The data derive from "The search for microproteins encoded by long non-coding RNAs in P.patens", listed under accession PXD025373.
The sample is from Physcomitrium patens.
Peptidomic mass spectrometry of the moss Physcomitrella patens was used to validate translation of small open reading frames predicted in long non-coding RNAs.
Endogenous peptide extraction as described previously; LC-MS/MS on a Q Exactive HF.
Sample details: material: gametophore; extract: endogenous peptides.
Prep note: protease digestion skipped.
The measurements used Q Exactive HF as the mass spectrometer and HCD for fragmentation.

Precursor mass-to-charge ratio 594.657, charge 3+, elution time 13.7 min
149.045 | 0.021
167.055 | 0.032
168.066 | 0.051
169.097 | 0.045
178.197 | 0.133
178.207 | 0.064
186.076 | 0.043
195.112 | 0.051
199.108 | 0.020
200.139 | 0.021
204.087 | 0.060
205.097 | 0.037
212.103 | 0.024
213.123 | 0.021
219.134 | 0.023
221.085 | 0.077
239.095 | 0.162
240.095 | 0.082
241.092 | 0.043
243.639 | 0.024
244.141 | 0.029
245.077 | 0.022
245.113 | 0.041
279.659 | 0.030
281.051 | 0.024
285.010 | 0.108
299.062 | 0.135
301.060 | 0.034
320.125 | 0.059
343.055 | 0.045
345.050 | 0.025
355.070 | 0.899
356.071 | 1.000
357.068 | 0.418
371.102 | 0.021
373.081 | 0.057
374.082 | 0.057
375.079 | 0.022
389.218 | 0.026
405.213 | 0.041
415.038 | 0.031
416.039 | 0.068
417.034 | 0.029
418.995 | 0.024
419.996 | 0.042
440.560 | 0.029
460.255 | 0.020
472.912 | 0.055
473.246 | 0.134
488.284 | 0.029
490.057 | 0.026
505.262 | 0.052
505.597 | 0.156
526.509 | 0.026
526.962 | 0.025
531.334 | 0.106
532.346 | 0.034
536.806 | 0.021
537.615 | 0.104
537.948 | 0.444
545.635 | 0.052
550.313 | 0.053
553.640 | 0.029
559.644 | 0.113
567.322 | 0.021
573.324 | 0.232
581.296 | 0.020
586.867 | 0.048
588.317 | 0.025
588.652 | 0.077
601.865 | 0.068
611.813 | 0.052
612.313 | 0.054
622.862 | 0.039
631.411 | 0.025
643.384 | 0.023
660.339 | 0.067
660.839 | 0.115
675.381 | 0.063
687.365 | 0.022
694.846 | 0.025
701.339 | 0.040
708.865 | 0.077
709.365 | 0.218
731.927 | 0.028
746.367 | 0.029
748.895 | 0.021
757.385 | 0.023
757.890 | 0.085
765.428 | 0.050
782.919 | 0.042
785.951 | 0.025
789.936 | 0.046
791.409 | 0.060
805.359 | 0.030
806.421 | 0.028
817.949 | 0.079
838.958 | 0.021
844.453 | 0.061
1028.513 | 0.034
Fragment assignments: {"219.13": "y2+ +IS", "532.35": "y5+ +KGK", "631.41": "y6+ +V", "601.87": "y12++", "675.38": "y13++ +M[Oxidation]", "731.93": "y14++ +L", "488.28": "y14+++", "817.95": "y16++ +GD", "545.64": "y16+++", "205.10": "b2+ +FG", "320.13": "b3+ +D", "838.96": "b16++", "643.38": "y13-CH4SO++", "785.95": "y16-CH4SO++", "805.36": "b8-NH3+", "709.37": "b14-H2O++", "573.32": "prec-CH4SO+++", "588.65": "prec-H2O+++"}
Call: FGDLM[Oxidation]GKGNSKVKGKIS [0.90]
Formula: C77H132N22O24S | Calculated monoisotopic mass: 1780.9506 Da | Matched intensity: 14% | Species: Physcomitrium patens | Precursor neutral mass: 1780.949 Da | Residues whose order the peaks leave open: G6-K11, K13-K15